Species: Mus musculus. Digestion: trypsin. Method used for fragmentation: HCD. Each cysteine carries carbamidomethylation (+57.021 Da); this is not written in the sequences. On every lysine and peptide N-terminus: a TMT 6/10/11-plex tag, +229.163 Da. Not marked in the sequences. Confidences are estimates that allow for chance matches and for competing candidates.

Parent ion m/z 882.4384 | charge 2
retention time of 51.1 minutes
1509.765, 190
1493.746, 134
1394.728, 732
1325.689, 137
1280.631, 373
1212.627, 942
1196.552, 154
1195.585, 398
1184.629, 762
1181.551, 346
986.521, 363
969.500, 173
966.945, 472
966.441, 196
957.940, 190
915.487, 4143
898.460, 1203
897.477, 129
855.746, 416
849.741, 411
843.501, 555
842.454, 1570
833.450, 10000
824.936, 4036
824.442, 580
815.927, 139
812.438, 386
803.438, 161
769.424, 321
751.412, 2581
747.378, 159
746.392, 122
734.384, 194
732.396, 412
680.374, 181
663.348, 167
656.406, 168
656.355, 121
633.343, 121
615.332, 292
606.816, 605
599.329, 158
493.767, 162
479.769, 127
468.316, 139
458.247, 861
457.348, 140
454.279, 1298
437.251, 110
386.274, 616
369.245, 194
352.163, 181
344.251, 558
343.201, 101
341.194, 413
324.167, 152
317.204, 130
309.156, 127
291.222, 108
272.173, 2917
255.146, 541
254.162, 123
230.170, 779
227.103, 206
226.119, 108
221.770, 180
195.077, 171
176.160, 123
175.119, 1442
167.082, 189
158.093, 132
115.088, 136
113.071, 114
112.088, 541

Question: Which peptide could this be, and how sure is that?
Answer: RVGNSGDAPELS(+79.97)PR (prob. 0.99)

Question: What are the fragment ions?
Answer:
y1: 175.119
y2: 272.173
b1: 386.274
b4: 656.406
b7: 915.487
b7^2: 458.247
b8: 986.521
b8^2: 493.767
b10: 1212.627
b10^2: 606.816
b11: 1325.689
b11^2: 663.348
y1-NH3: 158.093
y2-H2O: 254.162
y2-NH3: 255.146
y3-H3PO4: 341.194
y4-H3PO4: 454.279
y6-H3PO4: 680.374
y7-H3PO4: 751.412
y12-H3PO4: 1181.551
y13-H3PO4: 1280.631
b2-NH3: 468.316
b7-H2O: 897.477
b7-NH3: 898.460
b8-NH3: 969.500
b10-NH3: 1195.585
b12-H3PO4: 1394.728
b13-H3PO4^2: 746.392
a2: 457.348
a10: 1184.629
precursor-H3PO4^2: 833.450
int. PE: 227.103
immonium R-NH3: 112.088
tag ion: 230.170

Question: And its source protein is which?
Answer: Leucine zipper protein 1 (Luzp1, Q8R4U7), residues 971 to 984.